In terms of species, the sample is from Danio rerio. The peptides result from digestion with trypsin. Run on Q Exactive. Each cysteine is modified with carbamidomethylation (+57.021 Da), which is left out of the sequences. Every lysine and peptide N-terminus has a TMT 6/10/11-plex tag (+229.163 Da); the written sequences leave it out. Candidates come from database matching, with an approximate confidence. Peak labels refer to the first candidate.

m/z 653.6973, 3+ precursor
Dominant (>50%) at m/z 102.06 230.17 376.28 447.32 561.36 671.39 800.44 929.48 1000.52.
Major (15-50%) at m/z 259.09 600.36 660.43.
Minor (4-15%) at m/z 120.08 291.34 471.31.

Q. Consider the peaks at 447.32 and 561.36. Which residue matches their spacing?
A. Gap 114.04: asparagine (N), residue mass 114.04.

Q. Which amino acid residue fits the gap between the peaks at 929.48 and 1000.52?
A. The distance between the peaks is 71.04, which fits the residue mass of alanine (A), 71.04.

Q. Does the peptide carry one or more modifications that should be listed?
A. No, there is none to report.

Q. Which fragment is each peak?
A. b6 (929.48), whole tag (230.17), b4 (671.39), b7 (1000.52), y3 (561.36), b5 (800.44), y1 (376.28), y2 (447.32), Imm-E (102.06), b3 (600.36), EE internal (259.09), y4 (660.43), b2 (471.31)

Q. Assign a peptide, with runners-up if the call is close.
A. LQEAEEAVEAVNAK
Match confidence: very high, 99%
Close rivals: n/a

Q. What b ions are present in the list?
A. b2, b3, b4, b5, b6 and b7.

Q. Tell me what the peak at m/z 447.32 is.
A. m/z 447.32 represents y2, namely the last 2 residues (AK), charge 1+.

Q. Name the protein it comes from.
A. Slow myosin heavy chain 1 isoform X1 (smyhc1, A0ACD6B7H9), residues 1399 to 1412 (not unique: other genes encoding it, 1).